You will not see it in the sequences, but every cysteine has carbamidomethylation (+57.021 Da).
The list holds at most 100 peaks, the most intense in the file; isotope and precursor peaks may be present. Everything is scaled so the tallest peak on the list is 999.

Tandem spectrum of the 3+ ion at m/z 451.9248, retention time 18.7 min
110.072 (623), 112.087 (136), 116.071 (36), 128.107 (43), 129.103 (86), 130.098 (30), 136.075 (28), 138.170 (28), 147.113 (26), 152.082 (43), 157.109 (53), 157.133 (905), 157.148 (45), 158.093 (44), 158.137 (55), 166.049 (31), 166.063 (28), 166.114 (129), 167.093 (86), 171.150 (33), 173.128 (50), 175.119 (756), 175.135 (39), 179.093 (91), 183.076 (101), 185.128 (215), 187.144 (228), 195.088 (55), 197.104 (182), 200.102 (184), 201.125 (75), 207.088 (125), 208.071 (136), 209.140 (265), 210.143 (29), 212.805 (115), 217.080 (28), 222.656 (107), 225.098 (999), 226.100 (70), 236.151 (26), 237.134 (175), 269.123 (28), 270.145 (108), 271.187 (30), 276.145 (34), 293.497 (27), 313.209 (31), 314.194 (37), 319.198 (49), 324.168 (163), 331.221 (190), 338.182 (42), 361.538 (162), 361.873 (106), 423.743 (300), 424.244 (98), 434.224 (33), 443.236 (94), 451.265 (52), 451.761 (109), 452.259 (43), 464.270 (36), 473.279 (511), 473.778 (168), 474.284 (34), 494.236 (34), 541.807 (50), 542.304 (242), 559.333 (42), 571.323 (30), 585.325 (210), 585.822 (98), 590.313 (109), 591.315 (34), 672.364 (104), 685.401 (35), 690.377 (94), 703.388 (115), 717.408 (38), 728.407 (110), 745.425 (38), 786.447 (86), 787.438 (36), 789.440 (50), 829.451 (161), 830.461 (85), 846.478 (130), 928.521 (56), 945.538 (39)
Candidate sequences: {"ALSHVTSVVERR": "99%"}
PTMs: none
Mass error: +0.1 ppm
Matched intensity: 73%
Ion assignments: imm. H = 110.072, imm. R-NH3 = 112.087, y1-H2O = 157.109, a2 = 157.133, y1-NH3 = 158.093, a2 isotope = 158.137, y2++ = 166.114, int LS-CO = 173.128, y1 = 175.119, b2 = 185.128, int SH-CO = 197.104, int LS = 201.125, int SH-H2O = 207.088, int HV-CO = 209.140, int HV-CO isotope = 210.143, int SH = 225.098, int SH isotope = 226.100, int HV = 237.134, y2-H2O = 313.209, y2-NH3 = 314.194, int SHV = 324.168, y2 = 331.221, int LSH = 338.182, y9+++ = 361.538, y9+++ isotope = 361.873, y7++ = 423.743, y7++ isotope = 424.244, y3-NH3 = 443.236, y8-H2O++ = 464.270, y8++ = 473.279, y8++ isotope = 473.778, y8++ 2nd isotope = 474.284, y9++ = 541.807, y4-NH3 = 542.304, y4 = 559.333, y10++ = 585.325, y10++ isotope = 585.822, y6-NH3 = 728.407, y6 = 745.425, y7-NH3 = 829.451, y7-NH3 isotope = 830.461, y7 = 846.478, y8-NH3 = 928.521, y8 = 945.538

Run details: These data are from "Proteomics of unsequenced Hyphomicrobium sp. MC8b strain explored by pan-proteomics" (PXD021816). The sample was sourced from Hyphomicrobium sp. MC8b. Experimental condition: strain: MC8b; material: cells; medium: mineral minimal medium; time: exponential phase; genome: PRJEB40967. Protein cleavage by trypsin. Instrument of acquisition: Q Exactive HF.